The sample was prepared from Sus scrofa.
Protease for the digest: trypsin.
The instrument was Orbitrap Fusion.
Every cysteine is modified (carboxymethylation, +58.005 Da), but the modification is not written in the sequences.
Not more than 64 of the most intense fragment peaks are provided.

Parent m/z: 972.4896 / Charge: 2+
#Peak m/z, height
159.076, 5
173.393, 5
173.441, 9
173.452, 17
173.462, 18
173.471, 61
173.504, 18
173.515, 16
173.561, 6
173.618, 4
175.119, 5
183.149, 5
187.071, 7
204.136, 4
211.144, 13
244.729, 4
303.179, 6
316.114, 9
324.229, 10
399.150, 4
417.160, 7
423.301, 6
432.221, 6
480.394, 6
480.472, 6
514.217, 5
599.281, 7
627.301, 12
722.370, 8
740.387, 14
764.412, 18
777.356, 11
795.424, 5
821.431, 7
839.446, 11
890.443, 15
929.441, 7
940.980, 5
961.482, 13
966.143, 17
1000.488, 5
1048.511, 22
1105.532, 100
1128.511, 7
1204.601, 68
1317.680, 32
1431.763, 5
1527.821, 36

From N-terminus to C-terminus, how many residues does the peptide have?
It has 18 residues.

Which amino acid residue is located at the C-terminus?
Arginine, i.e. R.

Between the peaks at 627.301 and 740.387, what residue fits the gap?
The gap equals 113.086 and corresponds to leucine or isoleucine (L/I), which has a residue mass of 113.084.

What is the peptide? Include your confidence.
GEETPIIVGSALCALEQR [secure, 99%]

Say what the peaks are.
1105.532 y10, 1204.601 y11, 1527.821 y14, 1317.680 y12, 1048.511 y9, 764.412 y14++, 890.443 y7, 740.387 b7, 961.482 y8, 211.144 int(PI), 627.301 b6, 839.446 b8, 777.356 y6, 324.229 int(PII), 316.114 b3, 722.370 b7-H2O, 417.160 b4, 187.071 b2, 423.301 int(PIIV), 303.179 y2, 432.221 y3, 175.119 y1, 159.076 a2, 514.217 b5, 183.149 int(PI-CO), 399.150 b4-H2O

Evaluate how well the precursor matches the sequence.
The error is -1.2 ppm, given a calculated m/z of 972.4908.

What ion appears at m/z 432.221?
m/z 432.221 is identified as y3, representing the last 3 residues (EQR), charge 1+.